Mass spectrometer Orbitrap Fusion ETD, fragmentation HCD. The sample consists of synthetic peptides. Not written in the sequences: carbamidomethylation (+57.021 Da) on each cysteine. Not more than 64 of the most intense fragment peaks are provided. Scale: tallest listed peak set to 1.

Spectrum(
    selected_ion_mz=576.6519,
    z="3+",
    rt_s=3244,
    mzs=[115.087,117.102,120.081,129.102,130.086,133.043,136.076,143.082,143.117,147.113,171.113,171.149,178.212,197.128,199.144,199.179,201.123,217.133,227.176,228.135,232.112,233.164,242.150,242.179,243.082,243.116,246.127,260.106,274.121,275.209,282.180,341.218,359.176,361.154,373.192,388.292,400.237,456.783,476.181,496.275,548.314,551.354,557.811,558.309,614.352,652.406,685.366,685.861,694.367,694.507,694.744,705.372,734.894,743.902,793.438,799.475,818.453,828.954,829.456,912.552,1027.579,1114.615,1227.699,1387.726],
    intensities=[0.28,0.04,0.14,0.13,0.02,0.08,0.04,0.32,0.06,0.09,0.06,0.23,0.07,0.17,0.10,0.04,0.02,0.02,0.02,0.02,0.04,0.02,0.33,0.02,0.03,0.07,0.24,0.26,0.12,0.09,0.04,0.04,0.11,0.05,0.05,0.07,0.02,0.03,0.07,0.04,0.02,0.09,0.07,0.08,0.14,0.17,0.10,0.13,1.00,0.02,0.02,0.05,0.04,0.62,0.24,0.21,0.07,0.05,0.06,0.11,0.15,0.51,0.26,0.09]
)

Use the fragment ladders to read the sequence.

Precursor at m/z 576.6519 and 3+, hence neutral mass 1726.934 Da.

The y-ion series, read from the C-terminus, with a start of 19.018 (water plus a proton):
y1 147.113: +128.095 = K
y2 275.209: +128.096 = K
y3 388.292: +113.083 = L/I
y4 551.354: +163.062 = Y
y5 652.406: +101.052 = T
y6 799.475: +147.069 = F
y7 912.552: +113.077 = L/I
y8 1027.579: +115.027 = D
y9 1114.615: +87.036 = S
y10 1227.699: +113.084 = L/I
y11 1387.726: +160.027 = C(+57.02)
From the final y ion to the whole peptide (MH+): 340.22 = an unresolved gap

Reading the b ions from the N-terminus, with a proton (1.007) as the start:
b2 143.082: +142.075 = maybe A + A
b3 242.150: +99.068 = V
b4 341.218: +99.068 = V

Result: {142.075}VVCLSDLFTYLKK, incomplete where a mass is shown. Any L could be I.

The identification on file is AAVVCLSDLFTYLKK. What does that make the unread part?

142.075 = AA (calculated 142.074)
Peptide mass: 1726.933 Da (calculated).

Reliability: very high, 99%
What each peak is:
* 115.087 = a2
* 120.081 = immonium F
* 129.102 = y1-H2O
* 130.086 = y1-NH3
* 133.043 = immonium C(cam)
* 136.076 = immonium Y
* 143.082 = b2
* 143.117 = AV-CO internal
* 147.113 = y1
* 171.113 = AV internal
* 171.149 = VV-CO internal
* 199.144 = VV internal
* 201.123 = LS internal
* 232.112 = VC-CO internal
* 242.150 = b3
* 246.127 = CL-CO internal
* 260.106 = VC internal
* 274.121 = CL internal
* 275.209 = y2
* 341.218 = b4
* 359.176 = VVC internal
* 361.154 = CLS internal
* 373.192 = VCL internal
* 388.292 = y3
* 400.237 = y6++
* 456.783 = y7++
* 476.181 = CLSD internal
* 496.275 = y12+++
* 551.354 = y4
* 557.811 = y9++
* 558.309 = y9++ 13C
* 652.406 = y5
* 685.366 = y11-H2O++
* 685.861 = y11-NH3++
* 694.367 = y11++
* 734.894 = y12-H2O++
* 743.902 = y12++
* 793.438 = y13++
* 799.475 = y6
* 828.954 = y14++
* 829.456 = y14++ 13C
* 912.552 = y7
* 1027.579 = y8
* 1114.615 = y9
* 1227.699 = y10
* 1387.726 = y11